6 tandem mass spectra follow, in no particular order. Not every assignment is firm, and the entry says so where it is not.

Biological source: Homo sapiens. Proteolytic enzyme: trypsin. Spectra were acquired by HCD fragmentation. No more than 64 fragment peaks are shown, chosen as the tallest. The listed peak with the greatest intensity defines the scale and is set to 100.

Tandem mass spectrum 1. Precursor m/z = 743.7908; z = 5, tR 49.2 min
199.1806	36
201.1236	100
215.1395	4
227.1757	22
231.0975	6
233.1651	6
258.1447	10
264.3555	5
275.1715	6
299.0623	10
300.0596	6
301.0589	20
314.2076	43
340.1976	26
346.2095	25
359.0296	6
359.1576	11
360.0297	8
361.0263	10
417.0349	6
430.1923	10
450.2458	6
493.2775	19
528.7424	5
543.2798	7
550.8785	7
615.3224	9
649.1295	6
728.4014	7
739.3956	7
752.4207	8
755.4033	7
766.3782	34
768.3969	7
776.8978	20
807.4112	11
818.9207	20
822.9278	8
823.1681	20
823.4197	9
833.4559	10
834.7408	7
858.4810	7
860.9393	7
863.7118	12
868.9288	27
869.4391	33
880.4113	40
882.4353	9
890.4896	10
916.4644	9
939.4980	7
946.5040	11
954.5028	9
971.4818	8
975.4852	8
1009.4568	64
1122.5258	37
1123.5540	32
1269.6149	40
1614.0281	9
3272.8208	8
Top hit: SILLTEQALAKAGKGM[+15.9949]HGGVPGGKQFIENGSEFAQK
Confidence: fairly high, 90%
Alternative assignments: n/a
Annotated peaks:
199.1806	36	internal-IL-CO
201.1236	100	b2
215.1395	4	internal-LT
227.1757	22	internal-IL
231.0975	6	internal-TE
233.1651	6	?
258.1447	10	y2-NH3
264.3555	5	?
275.1715	6	y2
299.0623	10	?
300.0596	6	?
301.0589	20	?
314.2076	43	b3
340.1976	26	internal-PGGK
346.2095	25	y3
359.0296	6	?
359.1576	11	internal-TEQ
360.0297	8	?
361.0263	10	?
417.0349	6	?
430.1923	10	internal-TEQA
450.2458	6	?
493.2775	19	y4
528.7424	5	?
543.2798	7	?
550.8785	7	?
615.3224	9	internal-PGGKQF
649.1295	6	?
728.4014	7	?
739.3956	7	?
752.4207	8	?
755.4033	7	?
766.3782	34	y7
768.3969	7	?
776.8978	20	?
807.4112	11	?
818.9207	20	?
822.9278	8	?
823.1681	20	?
823.4197	9	?
833.4559	10	?
834.7408	7	?
858.4810	7	?
860.9393	7	?
863.7118	12	?
868.9288	27	y16^2
869.4391	33	?
880.4113	40	y8
882.4353	9	?
890.4896	10	?
916.4644	9	?
939.4980	7	?
946.5040	11	?
954.5028	9	?
971.4818	8	?
975.4852	8	y19^2
1009.4568	64	y9
1122.5258	37	y10
1123.5540	32	?
1269.6149	40	y11
1614.0281	9	?
3272.8208	8	?

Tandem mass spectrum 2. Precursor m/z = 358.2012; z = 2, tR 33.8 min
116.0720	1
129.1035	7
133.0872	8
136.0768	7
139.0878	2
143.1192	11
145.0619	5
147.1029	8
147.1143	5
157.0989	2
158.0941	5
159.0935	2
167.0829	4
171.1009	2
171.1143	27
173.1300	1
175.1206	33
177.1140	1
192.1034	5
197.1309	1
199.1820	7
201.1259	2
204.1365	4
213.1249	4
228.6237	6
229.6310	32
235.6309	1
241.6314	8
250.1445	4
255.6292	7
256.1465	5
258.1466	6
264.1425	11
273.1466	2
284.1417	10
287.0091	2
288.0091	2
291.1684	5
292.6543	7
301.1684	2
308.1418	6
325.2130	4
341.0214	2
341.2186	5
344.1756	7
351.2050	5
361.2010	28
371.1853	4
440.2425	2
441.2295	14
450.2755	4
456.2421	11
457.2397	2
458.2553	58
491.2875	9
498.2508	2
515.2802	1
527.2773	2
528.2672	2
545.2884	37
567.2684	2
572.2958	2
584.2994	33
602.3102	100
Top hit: LGSPWR
Confidence: low, 50%
Alternative assignments: IGSPWR (low, 50%)
Leucine and isoleucine cannot be told apart here.
Annotated peaks for the leading candidate:
116.0720	1	?
129.1035	7	?
133.0872	8	?
136.0768	7	?
139.0878	2	?
143.1192	11	a2
145.0619	5	internal-GS
147.1029	8	?
147.1143	5	?
157.0989	2	?
158.0941	5	y1-NH3
159.0935	2	immonium W
167.0829	4	?
171.1009	2	?
171.1143	27	b2
173.1300	1	?
175.1206	33	y1
177.1140	1	?
192.1034	5	?
197.1309	1	?
199.1820	7	?
201.1259	2	?
204.1365	4	?
213.1249	4	?
228.6237	6	?
229.6310	32	?
235.6309	1	?
241.6314	8	?
250.1445	4	?
255.6292	7	?
256.1465	5	internal-PW-CO
258.1466	6	b3
264.1425	11	y4-H2O^2
273.1466	2	y4^2
284.1417	10	internal-PW
287.0091	2	?
288.0091	2	?
291.1684	5	?
292.6543	7	y5-H2O^2
301.1684	2	?
308.1418	6	?
325.2130	4	?
341.0214	2	?
341.2186	5	?
344.1756	7	y2-NH3
351.2050	5	?
361.2010	28	y2
371.1853	4	?
440.2425	2	y3-H2O
441.2295	14	y3-NH3
450.2755	4	?
456.2421	11	?
457.2397	2	?
458.2553	58	y3
491.2875	9	?
498.2508	2	?
515.2802	1	?
527.2773	2	y4-H2O
528.2672	2	?
545.2884	37	y4
567.2684	2	?
572.2958	2	?
584.2994	33	y5-H2O
602.3102	100	y5

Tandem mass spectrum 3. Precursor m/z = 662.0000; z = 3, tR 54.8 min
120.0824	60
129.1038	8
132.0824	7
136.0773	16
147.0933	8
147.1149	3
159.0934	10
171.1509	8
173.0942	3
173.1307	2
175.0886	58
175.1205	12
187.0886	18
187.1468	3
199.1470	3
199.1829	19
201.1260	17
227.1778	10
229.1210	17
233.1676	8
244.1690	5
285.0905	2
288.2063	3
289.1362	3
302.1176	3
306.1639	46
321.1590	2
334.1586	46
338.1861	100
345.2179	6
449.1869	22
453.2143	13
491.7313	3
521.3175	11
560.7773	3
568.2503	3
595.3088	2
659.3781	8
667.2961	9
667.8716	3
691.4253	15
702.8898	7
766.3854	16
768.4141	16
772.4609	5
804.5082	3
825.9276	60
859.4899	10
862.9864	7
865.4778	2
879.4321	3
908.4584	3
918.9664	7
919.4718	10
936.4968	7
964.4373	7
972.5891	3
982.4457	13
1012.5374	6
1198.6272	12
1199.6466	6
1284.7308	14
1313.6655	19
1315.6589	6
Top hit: FWDMAQLRAVVVDDYR
Confidence: high, 99%
Alternative assignments: n/a
Annotated peaks:
120.0824	60	immonium F
129.1038	8	?
132.0824	7	?
136.0773	16	immonium Y
147.0933	8	?
147.1149	3	?
159.0934	10	immonium W
171.1509	8	internal-VV-CO
173.0942	3	?
173.1307	2	?
175.0886	58	?
175.1205	12	y1
187.0886	18	?
187.1468	3	?
199.1470	3	internal-VV
199.1829	19	?
201.1260	17	?
227.1778	10	?
229.1210	17	?
233.1676	8	?
244.1690	5	?
285.0905	2	?
288.2063	3	?
289.1362	3	?
302.1176	3	internal-WD
306.1639	46	a2
321.1590	2	y2-NH3
334.1586	46	b2
338.1861	100	y2
345.2179	6	?
449.1869	22	b3
453.2143	13	y3
491.7313	3	?
521.3175	11	?
560.7773	3	?
568.2503	3	?
595.3088	2	?
659.3781	8	?
667.2961	9	?
667.8716	3	?
691.4253	15	?
702.8898	7	y12^2
766.3854	16	y6
768.4141	16	y13^2
772.4609	5	?
804.5082	3	?
825.9276	60	y14^2
859.4899	10	?
862.9864	7	?
865.4778	2	?
879.4321	3	?
908.4584	3	?
918.9664	7	y15^2
919.4718	10	y8-NH3
936.4968	7	y8
964.4373	7	?
972.5891	3	?
982.4457	13	?
1012.5374	6	?
1198.6272	12	?
1199.6466	6	?
1284.7308	14	?
1313.6655	19	?
1315.6589	6	?

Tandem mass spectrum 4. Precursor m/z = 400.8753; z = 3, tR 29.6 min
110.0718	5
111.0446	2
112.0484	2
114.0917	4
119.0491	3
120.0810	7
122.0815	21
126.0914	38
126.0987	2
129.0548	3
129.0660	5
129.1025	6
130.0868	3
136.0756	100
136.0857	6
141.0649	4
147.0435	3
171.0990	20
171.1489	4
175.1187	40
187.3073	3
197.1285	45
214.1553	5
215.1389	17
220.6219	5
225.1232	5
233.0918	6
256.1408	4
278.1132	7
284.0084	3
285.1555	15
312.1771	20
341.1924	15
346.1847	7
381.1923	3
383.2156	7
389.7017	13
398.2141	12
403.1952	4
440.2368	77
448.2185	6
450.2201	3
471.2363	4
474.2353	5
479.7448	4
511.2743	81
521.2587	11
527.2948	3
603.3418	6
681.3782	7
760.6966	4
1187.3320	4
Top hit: ELYNK[+42.0106]AGAHR
Confidence: high, 98%
Alternative assignments: n/a
Annotated peaks:
110.0718	5	immonium H
111.0446	2	?
112.0484	2	?
114.0917	4	?
119.0491	3	?
120.0810	7	?
122.0815	21	?
126.0914	38	immonium K(ac)-NH3
126.0987	2	?
129.0548	3	?
129.0660	5	internal-AG
129.1025	6	?
130.0868	3	?
136.0756	100	immonium Y
136.0857	6	?
141.0649	4	?
147.0435	3	?
171.0990	20	?
171.1489	4	?
175.1187	40	y1
187.3073	3	?
197.1285	45	?
214.1553	5	?
215.1389	17	a2
220.6219	5	y4^2
225.1232	5	b2-H2O
233.0918	6	?
256.1408	4	y5^2
278.1132	7	internal-YN
284.0084	3	?
285.1555	15	internal-NK[+42.0106]
312.1771	20	y2
341.1924	15	y6^2
346.1847	7	?
381.1923	3	b6^2
383.2156	7	y3
389.7017	13	y7-NH3^2
398.2141	12	y7^2
403.1952	4	?
440.2368	77	y4
448.2185	6	internal-YNK[+42.0106]
450.2201	3	?
471.2363	4	y8-NH3^2
474.2353	5	?
479.7448	4	y8^2
511.2743	81	y5
521.2587	11	?
527.2948	3	?
603.3418	6	?
681.3782	7	y6
760.6966	4	?
1187.3320	4	?

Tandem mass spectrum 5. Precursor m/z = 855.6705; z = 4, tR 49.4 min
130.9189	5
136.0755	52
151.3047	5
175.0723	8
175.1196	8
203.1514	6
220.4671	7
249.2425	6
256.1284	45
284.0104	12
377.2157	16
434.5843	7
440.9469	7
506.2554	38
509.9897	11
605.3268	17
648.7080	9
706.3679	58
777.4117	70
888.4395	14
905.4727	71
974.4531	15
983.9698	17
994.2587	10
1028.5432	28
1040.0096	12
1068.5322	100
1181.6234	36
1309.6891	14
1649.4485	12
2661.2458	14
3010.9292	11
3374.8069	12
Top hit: SSVPEIPHANGLVSVDEESYGALYQATVETTR
Confidence: fairly high, 90%
Alternative assignments: n/a
Annotated peaks:
130.9189	5	?
136.0755	52	immonium Y
151.3047	5	?
175.0723	8	b2
175.1196	8	y1
203.1514	6	?
220.4671	7	?
249.2425	6	?
256.1284	45	b3-H2O
284.0104	12	?
377.2157	16	y3
434.5843	7	?
440.9469	7	?
506.2554	38	y4
509.9897	11	?
605.3268	17	y5
648.7080	9	?
706.3679	58	y6
777.4117	70	y7
888.4395	14	y8-NH3
905.4727	71	y8
974.4531	15	?
983.9698	17	?
994.2587	10	?
1028.5432	28	?
1040.0096	12	?
1068.5322	100	y9
1181.6234	36	y10
1309.6891	14	y12
1649.4485	12	?
2661.2458	14	?
3010.9292	11	?
3374.8069	12	?

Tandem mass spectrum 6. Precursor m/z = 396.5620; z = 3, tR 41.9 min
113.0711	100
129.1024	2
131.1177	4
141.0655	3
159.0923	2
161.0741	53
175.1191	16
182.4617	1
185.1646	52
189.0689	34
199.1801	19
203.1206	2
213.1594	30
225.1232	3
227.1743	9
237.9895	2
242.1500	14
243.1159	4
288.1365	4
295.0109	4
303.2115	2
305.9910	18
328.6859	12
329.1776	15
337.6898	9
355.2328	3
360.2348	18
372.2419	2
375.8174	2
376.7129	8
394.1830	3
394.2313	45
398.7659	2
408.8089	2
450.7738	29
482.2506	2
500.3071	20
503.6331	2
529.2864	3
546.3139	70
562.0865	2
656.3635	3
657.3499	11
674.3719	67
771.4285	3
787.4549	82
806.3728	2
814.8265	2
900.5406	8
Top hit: GMVILQWGKR
Confidence: high, 99%
Alternative assignments: n/a
Annotated peaks:
113.0711	100	?
129.1024	2	?
131.1177	4	?
141.0655	3	?
159.0923	2	immonium W
161.0741	53	a2
175.1191	16	y1
182.4617	1	?
185.1646	52	internal-VI-CO
189.0689	34	b2
199.1801	19	internal-IL-CO
203.1206	2	?
213.1594	30	internal-VI
225.1232	3	?
227.1743	9	internal-IL
237.9895	2	?
242.1500	14	internal-LQ
243.1159	4	?
288.1365	4	b3
295.0109	4	?
303.2115	2	y2
305.9910	18	?
328.6859	12	?
329.1776	15	y5-NH3^2
337.6898	9	y5^2
355.2328	3	internal-ILQ
360.2348	18	y3
372.2419	2	?
375.8174	2	?
376.7129	8	?
394.1830	3	?
394.2313	45	y6^2
398.7659	2	?
408.8089	2	?
450.7738	29	y7^2
482.2506	2	?
500.3071	20	y8^2
503.6331	2	?
529.2864	3	y4-NH3
546.3139	70	y4
562.0865	2	?
656.3635	3	?
657.3499	11	y5-NH3
674.3719	67	y5
771.4285	3	?
787.4549	82	y6
806.3728	2	?
814.8265	2	?
900.5406	8	y7